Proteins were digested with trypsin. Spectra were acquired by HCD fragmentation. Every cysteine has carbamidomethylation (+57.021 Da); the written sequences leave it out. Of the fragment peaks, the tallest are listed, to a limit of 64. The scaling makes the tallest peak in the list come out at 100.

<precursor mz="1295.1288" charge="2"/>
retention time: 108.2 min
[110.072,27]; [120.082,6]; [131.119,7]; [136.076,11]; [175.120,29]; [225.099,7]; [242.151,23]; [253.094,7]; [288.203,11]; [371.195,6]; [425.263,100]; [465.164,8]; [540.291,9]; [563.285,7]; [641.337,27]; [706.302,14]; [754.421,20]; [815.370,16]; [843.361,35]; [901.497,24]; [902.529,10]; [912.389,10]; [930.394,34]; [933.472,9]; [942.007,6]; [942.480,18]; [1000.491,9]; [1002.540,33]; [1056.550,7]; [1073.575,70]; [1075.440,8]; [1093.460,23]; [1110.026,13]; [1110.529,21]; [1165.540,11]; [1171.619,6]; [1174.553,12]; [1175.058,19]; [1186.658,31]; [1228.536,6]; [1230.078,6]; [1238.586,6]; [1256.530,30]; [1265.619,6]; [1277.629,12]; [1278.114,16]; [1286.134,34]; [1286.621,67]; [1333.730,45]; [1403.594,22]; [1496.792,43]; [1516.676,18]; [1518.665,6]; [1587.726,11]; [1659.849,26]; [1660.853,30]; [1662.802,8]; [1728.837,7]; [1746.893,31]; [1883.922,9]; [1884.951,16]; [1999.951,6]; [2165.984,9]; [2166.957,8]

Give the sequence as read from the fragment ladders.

Charge 2+ and m/z 1295.1288 put the neutral mass of the precursor at 2588.243 Da.

For the y series, read from the C-terminus and start from water plus a proton (19.018):
y1 175.120: +156.102 = R
y2 288.203: +113.083 = L/I
y3 425.263: +137.060 = H
y4 540.291: +115.028 = D
y5 641.337: +101.046 = T
y6 754.421: +113.084 = L/I
y7 901.497: +147.076 = F
y8 1002.540: +101.043 = T
y9 1073.575: +71.035 = A
y10 1186.658: +113.083 = L/I
y11 1333.730: +147.072 = F
y12 1496.792: +163.062 = Y
y13 1659.849: +163.057 = Y
y14 1746.893: +87.044 = S
What remains between the final y ion and the whole peptide (MH+)? 842.36 = a stretch of undetermined residues

Stepping through the b ions from the N-terminus, beginning from a proton (1.007):
b2 242.151: +241.144 = possibly L/I + Q
b3 371.195: +129.044 = E
b ion 706.302: +335.107 = a stretch of undetermined residues
b ion 843.361: +137.059 = H
b ion 930.394: +87.033 = S
b ion 1093.460: +163.066 = Y
b ion 1256.530: +163.070 = Y
b ion 1403.594: +147.064 = F
b ion 1516.676: +113.082 = L/I
b ion 1587.726: +71.050 = A

These singly charged ions give only part of the sequence: [gap 241.144]E[gap 335.107]HSYYFLATFLTDHLR. Read L as L or I.

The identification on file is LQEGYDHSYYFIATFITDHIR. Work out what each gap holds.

Gap 241.144 -> LQ (241.143)
Gap 335.107 -> GYD (335.112)
Its calculated mass is 2588.234 Da, and the precursor gives 2588.243.

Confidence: 0.99
Peak identities:
H immonium: 110.072
F immonium: 120.082
Y immonium: 136.076
y1: 175.120
internal HS: 225.099
b2: 242.151
internal DH: 253.094
y2: 288.203
b3: 371.195
y3: 425.263
internal EGYD: 465.164
y4: 540.291
y5: 641.337
b6: 706.302
y6: 754.421
a7: 815.370
b7: 843.361
y7: 901.497
b8-H2O: 912.389
b8: 930.394
y15-H2O 2+: 933.472
y15 2+: 942.480
y8: 1002.540
y9-NH3: 1056.550
y9: 1073.575
b9-H2O: 1075.440
b9: 1093.460
y18 2+: 1110.026
y18 2+ isotope: 1110.529
y19-H2O 2+: 1165.540
y19 2+: 1174.553
y19 2+ isotope: 1175.058
y10: 1186.658
a10: 1228.536
y20-NH3 2+: 1230.078
y20 2+: 1238.586
b10: 1256.530
prec-H2O 2+: 1286.134
prec-NH3 2+: 1286.621
y11: 1333.730
b11: 1403.594
y12: 1496.792
b12: 1516.676
b13: 1587.726
y13: 1659.849
y13 isotope: 1660.853
y14: 1746.893